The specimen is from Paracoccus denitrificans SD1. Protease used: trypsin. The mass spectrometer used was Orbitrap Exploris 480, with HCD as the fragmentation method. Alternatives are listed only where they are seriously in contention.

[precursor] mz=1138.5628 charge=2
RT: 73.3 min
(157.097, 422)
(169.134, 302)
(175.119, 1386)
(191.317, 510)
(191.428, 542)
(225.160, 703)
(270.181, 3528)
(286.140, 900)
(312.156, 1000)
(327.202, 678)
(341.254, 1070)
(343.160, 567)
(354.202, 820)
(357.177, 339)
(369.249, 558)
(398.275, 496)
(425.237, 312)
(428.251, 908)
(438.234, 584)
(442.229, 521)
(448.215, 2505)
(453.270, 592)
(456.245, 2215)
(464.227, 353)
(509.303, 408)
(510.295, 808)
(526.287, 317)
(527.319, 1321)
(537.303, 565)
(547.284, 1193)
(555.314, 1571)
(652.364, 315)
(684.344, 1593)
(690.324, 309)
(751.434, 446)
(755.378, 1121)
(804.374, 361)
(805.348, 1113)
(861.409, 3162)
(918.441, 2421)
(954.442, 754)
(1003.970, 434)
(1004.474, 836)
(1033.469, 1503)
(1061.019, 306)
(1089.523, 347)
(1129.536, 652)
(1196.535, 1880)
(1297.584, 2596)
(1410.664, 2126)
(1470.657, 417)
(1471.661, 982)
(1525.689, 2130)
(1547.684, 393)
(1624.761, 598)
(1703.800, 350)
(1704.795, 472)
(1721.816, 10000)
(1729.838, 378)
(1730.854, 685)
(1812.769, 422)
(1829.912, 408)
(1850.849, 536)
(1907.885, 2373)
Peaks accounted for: y15 at 1721.816, b3 at 270.181, y15²⁺ at 861.409, y11 at 1297.584, y4 at 448.215, y8 at 918.441, y17 at 1907.885, y13 at 1525.689, y12 at 1410.664, y10 at 1196.535, y6 at 684.344, b6 at 555.314, y9 at 1033.469, y1 at 175.119, a6 at 527.319, y5 at 547.284, y7 at 755.378, a4 at 341.254, int PVD at 312.156, int VGE at 286.140, y18²⁺ 13C at 1004.474, y17²⁺ at 954.442, b16 13C at 1730.854, int GLVG at 327.202, y14 at 1624.761, b6-H2O at 537.303, b4 at 369.249, y16 at 1850.849, y15-NH3 at 1704.795, b8 at 751.434, y18²⁺ at 1003.970, b2 at 157.097, b16 at 1729.838, y14-NH3²⁺ at 804.374, y15-H2O at 1703.800, int PVDLT at 526.287, b7 at 652.364, int PVDL at 425.237
Best match: VGLVGEPVDLTYDYAHVGTDR
Confidence: 99%
Molecular formula: C101H154N26O34
Theoretical neutral mass: 2275.1121 Da
Matched intensity: 77%
Bonds covered: 17 of 20
Organism: Paracoccus denitrificans
Neutral mass: 2275.111 Da